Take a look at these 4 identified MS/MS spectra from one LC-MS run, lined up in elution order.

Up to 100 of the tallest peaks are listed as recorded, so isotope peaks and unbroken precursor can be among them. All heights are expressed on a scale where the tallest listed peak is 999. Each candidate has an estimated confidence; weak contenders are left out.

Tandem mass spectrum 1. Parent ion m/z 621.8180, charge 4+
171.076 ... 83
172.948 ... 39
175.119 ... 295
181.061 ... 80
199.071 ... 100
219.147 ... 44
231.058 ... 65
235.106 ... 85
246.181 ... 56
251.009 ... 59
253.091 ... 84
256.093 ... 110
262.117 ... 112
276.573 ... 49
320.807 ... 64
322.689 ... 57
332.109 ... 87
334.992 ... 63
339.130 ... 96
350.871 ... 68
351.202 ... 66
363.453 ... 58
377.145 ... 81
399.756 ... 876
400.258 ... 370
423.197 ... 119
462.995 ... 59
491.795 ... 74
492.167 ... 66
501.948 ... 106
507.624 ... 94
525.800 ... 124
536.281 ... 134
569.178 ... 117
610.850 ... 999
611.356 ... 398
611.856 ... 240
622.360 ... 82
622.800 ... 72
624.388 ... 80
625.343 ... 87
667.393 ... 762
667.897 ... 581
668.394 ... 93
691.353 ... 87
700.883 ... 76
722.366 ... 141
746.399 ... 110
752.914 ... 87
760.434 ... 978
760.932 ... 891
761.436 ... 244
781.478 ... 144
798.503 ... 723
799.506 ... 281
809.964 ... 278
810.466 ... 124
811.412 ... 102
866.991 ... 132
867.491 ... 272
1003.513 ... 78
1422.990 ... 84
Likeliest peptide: ESGTDDFNVWIGLHDPKKNRR
ID confidence: 0.90
Chemical formula: C108H166N34O34
Theoretical neutral mass: 2483.2306 Da
Mass error: +5.0 ppm
From protein: Lithostathine-1-alpha (REG1A, P05451)
Organism: Homo sapiens
Peak labels:
- y10++, 610.850
- y12++, 760.434
- y12++ 13C, 760.932
- y6++, 399.756
- y11++, 667.393
- y6, 798.503
- y11++ 13C, 667.897
- y10++ 13C, 611.356
- y6++ 13C, 400.258
- y1, 175.119
- y6 13C, 799.506
- y13++, 809.964
- y14++ 13C, 867.491
- y12++ 13C2, 761.436
- y10++ 13C2, 611.856
- y6-NH3, 781.478
- y14++, 866.991
- y8++, 525.800
- y13++ 13C, 810.466
- int(GLHD), 423.197
- int(FN), 262.117
- b3-H2O, 256.093
- b2-H2O, 199.071
- y11++ 13C2, 668.394
- int(TDD), 332.109
- int(HD), 253.091
- int(DFN), 377.145
- y8+++, 350.871

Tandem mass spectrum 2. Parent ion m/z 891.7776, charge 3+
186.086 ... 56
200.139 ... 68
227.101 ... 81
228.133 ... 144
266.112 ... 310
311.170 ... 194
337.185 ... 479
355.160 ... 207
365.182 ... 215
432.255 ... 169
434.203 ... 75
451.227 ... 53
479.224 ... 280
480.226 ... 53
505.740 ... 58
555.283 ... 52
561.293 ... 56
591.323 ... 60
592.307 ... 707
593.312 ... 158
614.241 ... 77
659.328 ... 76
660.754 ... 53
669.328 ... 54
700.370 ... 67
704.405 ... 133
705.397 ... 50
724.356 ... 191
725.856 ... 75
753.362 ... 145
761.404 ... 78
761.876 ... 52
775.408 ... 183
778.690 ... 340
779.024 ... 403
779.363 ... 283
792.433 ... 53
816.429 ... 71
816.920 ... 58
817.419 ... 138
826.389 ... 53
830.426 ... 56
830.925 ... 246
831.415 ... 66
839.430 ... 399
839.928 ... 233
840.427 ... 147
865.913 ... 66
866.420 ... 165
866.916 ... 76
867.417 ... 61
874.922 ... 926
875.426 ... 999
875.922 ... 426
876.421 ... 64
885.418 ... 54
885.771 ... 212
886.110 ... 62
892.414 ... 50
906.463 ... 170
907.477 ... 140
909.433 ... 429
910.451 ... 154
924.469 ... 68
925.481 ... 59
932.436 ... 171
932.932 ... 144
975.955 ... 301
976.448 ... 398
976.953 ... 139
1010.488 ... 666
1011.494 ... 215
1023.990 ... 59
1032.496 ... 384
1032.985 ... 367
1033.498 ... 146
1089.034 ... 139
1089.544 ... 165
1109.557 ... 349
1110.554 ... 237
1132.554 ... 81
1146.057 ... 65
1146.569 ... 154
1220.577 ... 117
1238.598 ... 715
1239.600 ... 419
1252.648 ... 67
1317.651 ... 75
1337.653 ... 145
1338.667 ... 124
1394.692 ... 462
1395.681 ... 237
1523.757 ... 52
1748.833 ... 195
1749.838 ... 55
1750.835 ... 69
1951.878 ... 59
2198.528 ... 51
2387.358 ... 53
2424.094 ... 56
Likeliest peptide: QGPVNLLSDPEQGVEVTGQYEREK at M+1
ID confidence: 0.90
Chemical formula: C114H182N32O42
Theoretical neutral mass: 2671.3089 Da
From protein: Inter-alpha-trypsin inhibitor heavy chain H4 (ITIH4, Q14624)
Organism: Homo sapiens
Peak labels:
- y15++ 13C, 875.426
- y15++, 874.922
- y10, 1238.598
- b6-NH3, 592.307
- y8, 1010.488
- y12, 1394.692
- y7, 909.433
- y15++ 13C2, 875.922
- y10 13C, 1239.600
- y17++ 13C, 976.448
- y18++, 1032.496
- y9, 1109.557
- b3-NH3, 266.112
- y17++, 975.955
- b5-NH3, 479.224
- y9 13C, 1110.554
- y8 13C, 1011.494
- b4-NH3, 365.182
- parent-NH3+++, 885.771
- int(PEQ), 355.160
- y15, 1748.833
- int(PVN), 311.170
- y5, 724.356
- y16++, 932.436
- b9-H2O, 906.463
- y3, 432.255
- y19++ 13C, 1089.544
- y15-NH3++, 866.420
- b6-NH3 13C, 593.312
- y20++ 13C, 1146.569
- y13-NH3++, 753.362
- y11, 1337.653
- y16++ 13C, 932.932
- int(NL), 228.133
- y19++, 1089.034
- y17++ 13C2, 976.953
- b7-H2O, 704.405
- y11 13C, 1338.667
- y10-H2O, 1220.577
- int(PE), 227.101
- b11-H2O, 1132.554
- y15-NH3++ 13C, 866.916
- b13-H2O, 1317.651
- y15 13C2, 1750.835
- b9, 924.469
- int(NL-CO), 200.139
- y15-H2O++, 865.913
- y20++, 1146.057
- y15++ 13C3, 876.421
- parent-NH3+++ 13C, 886.110
- y15-NH3++ 13C2, 867.417
- b6-H2O, 591.323
- y18-NH3++, 1023.990
- y8++, 505.740
- y4, 561.293
- b2, 186.086
- y15 13C, 1749.838
- y11++, 669.328
- y14++, 826.389
- b5-NH3 13C, 480.226
- b8-NH3, 792.433
- y9++, 555.283
- y13++, 761.876
- b7-NH3, 705.397

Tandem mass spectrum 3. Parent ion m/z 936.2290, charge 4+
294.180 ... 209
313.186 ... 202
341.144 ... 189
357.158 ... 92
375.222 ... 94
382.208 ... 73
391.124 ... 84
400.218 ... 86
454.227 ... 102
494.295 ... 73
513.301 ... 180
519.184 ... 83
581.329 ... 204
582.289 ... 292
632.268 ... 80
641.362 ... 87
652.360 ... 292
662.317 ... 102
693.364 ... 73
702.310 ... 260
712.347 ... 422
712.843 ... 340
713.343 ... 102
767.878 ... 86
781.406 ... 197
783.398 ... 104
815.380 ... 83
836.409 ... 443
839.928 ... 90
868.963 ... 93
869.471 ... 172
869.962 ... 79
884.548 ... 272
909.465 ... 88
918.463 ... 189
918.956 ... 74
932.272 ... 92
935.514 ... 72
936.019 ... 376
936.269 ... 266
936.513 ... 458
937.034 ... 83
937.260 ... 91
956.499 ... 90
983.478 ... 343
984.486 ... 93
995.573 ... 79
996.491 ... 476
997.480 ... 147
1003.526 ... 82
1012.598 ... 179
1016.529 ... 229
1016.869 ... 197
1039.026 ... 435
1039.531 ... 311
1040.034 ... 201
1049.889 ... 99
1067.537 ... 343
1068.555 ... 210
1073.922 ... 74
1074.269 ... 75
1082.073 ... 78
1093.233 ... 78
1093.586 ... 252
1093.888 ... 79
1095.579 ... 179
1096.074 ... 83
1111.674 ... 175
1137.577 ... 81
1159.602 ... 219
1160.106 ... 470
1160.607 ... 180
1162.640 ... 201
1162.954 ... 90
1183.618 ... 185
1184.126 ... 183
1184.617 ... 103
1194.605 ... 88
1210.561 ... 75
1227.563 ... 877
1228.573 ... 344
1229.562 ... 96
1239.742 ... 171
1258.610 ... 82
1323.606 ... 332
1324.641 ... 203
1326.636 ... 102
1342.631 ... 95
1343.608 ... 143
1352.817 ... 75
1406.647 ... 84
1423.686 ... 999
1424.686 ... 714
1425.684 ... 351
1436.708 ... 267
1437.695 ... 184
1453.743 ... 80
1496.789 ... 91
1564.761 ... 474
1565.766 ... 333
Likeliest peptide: LQAQSLLPAVC(cam)HHPALPQDLQPVC(cam)ASQEASSIFK at M+1
ID confidence: 0.90
Chemical formula: C164H262N46O50S2
Theoretical neutral mass: 3739.8814 Da
From protein: Guanylate cyclase activator 2B (GUCA2B, Q16661)
Organism: Homo sapiens
Peak labels:
- y13, 1423.686
- y11, 1227.563
- y13 13C, 1424.686
- y9, 996.491
- b21++ 13C, 1160.106
- b19++, 1039.026
- y13++, 712.347
- y13 13C2, 1425.684
- y11 13C, 1228.573
- y10, 1067.537
- y13++ 13C, 712.843
- b19++ 13C, 1039.531
- int(PQDLQ), 582.289
- y6, 652.360
- y26-H2O++, 1436.708
- int(PAVC(cam)HH), 702.310
- b21++, 1159.602
- y2, 294.180
- y5, 581.329
- b3, 313.186
- b19++ 13C2, 1040.034
- y7, 781.406
- int(PQD), 341.144
- b21++ 13C2, 1160.607
- b20++, 1095.579
- b16++ 13C, 869.471
- int(LPQD), 454.227
- y12, 1326.636
- y13++ 13C2, 713.343
- b16++, 868.963
- int(PVC(cam)), 357.158
- y8, 909.465
- b6, 641.362
- y14-NH3++, 767.878
- int(AQSL), 400.218
- y13-NH3, 1406.647
- b20++ 13C, 1096.074
- y11-NH3, 1210.561
- y7-H2O++, 382.208
- y4, 494.295

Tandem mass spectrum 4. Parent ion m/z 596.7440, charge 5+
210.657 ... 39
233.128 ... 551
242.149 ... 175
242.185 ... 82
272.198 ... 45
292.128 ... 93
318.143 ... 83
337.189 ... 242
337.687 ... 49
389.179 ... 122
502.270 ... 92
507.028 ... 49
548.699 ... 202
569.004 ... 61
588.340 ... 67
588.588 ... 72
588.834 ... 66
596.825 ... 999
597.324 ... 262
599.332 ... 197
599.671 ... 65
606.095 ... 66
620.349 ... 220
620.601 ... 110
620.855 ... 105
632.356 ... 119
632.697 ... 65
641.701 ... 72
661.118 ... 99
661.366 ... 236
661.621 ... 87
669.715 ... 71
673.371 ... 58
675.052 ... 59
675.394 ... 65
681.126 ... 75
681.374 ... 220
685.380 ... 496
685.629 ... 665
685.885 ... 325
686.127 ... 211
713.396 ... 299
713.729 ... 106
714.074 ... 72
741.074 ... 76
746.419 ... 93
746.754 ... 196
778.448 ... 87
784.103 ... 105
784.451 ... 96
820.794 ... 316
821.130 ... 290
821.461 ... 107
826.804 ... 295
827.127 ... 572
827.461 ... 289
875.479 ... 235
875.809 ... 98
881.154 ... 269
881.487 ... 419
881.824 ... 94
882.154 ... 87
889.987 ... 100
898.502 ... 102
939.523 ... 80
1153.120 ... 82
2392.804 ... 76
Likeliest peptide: LKPYGALVDKVKSFTKRFIDNLRDR
ID confidence: 0.90
Chemical formula: C136H223N39O36
Theoretical neutral mass: 2978.6818 Da
Mass error: +0.6 ppm
From protein: Collagen alpha-1(VI) chain (COL6A1, P12109)
Organism: Homo sapiens
Peak labels:
- y22+++ 13C, 881.487
- y17+++, 713.396
- y21+++, 826.804
- y22+++, 881.154
- y5++, 337.189
- y14+++, 599.332
- y18+++ 13C, 746.754
- int(GAL), 242.149
- int(PYGA), 389.179
- y15+++, 632.356
- y17+++ 13C, 713.729
- y14++, 898.502
- y14-NH3++, 889.987
- y22+++ 13C2, 881.824
- int(YGA), 292.128
- y18+++, 746.419
- y22+++ 13C3, 882.154
- int(PYG), 318.143
- b2, 242.185
- b9-H2O, 939.523
- y14+++ 13C, 599.671
- y16+++, 675.052
- y5, 673.371

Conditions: The sample originates from Homo sapiens. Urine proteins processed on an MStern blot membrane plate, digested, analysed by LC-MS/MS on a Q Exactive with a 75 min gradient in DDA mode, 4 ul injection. The sample: material: urine; method: MStern blot, Q Exactive, 75 min gradient, DDA. Peptides were produced with trypsin as the protease. The peptide ions were fragmented by HCD.